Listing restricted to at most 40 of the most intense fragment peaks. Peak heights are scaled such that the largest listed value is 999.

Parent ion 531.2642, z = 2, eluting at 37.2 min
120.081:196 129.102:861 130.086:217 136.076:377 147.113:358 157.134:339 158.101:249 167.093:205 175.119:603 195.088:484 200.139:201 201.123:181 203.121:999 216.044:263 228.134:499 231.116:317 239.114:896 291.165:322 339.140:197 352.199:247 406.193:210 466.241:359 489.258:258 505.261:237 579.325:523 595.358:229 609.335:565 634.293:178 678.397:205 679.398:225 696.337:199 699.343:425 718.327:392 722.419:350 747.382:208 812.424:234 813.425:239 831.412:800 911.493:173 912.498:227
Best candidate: MVLNDWQR 98%
Modifications: none; Error: +1.4 ppm; Share of listed intensity explained: 24%; Cleavages seen: 4 of 7; Organism: Homo sapiens; Precursor neutral mass: 1060.514 Da
Explained peaks: [(175.119, "y_1+"), (203.121, "a_2+"), (231.116, "b_2+"), (489.258, "y_3+"), (718.327, "y_5+"), (831.412, "y_6+")]

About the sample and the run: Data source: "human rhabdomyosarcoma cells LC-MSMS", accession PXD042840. The sample derives from Homo sapiens. Digested with trypsin. The instrument was Q Exactive HF, and the fragmentation method was HCD.